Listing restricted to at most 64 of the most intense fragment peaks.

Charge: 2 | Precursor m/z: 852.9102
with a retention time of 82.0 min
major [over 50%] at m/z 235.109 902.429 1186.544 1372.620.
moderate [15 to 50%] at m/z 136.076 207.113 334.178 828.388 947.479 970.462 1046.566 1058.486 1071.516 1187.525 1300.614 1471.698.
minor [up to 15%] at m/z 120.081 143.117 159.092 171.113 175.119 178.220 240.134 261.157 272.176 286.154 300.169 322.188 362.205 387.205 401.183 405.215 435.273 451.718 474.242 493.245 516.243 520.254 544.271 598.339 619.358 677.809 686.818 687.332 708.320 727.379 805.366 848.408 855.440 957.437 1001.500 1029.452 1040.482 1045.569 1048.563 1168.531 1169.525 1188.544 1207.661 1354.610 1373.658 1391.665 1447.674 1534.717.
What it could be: {"GISFLETESTFMTNK": "99%"}
Modified residues: none
Elemental formula: C75H117N17O26S
Error: -1.0 ppm
Matched intensity: 23%
Bonds covered: 10 of 14
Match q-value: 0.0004
From protein: Inter-alpha-trypsin inhibitor heavy chain H4 (ITIH4, Q3T052)
Measured neutral mass: 1703.806 Da
Peak labels:
261.157  y2
362.205  y3
493.245  y4
828.388  y7
957.437  y8
1058.486  y9
1187.525  y10
1300.614  y11
1447.674  y12
1534.717  y13
171.113  b2
405.215  b4
1040.482  y9-H2O
1169.525  y10-H2O
240.134  b3-H2O
387.205  b4-H2O
143.117  a2
120.081  immonium F

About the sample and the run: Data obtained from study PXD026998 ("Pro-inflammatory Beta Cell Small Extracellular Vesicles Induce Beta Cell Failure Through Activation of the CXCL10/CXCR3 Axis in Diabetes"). The sample was obtained from Mus musculus. Sample details: strain: MIN6; material: small extracellular vesicles from beta cells. Digestion of the proteins employed trypsin. Data were collected with HCD fragmentation on Orbitrap Fusion Lumos.